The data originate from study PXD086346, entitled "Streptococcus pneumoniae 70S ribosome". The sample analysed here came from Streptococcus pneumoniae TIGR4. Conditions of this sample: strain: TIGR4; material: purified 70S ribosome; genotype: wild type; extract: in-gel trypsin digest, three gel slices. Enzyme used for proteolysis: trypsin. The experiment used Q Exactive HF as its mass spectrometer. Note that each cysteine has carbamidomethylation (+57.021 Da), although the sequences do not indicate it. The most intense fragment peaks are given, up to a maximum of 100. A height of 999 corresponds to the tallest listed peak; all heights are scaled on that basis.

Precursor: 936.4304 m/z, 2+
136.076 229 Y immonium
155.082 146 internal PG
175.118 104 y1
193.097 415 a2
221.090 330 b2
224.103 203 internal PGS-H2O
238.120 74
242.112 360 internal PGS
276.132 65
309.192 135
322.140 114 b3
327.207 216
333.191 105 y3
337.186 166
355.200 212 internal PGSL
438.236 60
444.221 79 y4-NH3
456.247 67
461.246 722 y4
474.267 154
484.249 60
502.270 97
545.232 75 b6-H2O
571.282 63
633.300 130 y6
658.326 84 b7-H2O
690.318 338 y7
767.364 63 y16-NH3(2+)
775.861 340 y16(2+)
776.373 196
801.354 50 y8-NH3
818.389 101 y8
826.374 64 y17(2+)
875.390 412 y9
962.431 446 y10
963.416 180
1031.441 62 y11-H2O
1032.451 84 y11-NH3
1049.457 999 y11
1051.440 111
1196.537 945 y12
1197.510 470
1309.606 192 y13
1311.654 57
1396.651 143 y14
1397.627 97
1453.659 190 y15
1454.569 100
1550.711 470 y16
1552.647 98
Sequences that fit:
- GYTPGSLFSSGQGGDQGTR (secure)
Molecular formula: C78H118N24O30 | Calculated monoisotopic mass: 1870.8446 Da | Error: +0.9 ppm | Explained intensity: 77% | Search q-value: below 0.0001 | Source protein: Sugar ABC transporter, sugar-binding protein (SP_1683, A0A0H2URD1) | Position in protein: 201-219 | Taxon: Streptococcus pneumoniae | Precursor neutral mass: 1870.846 Da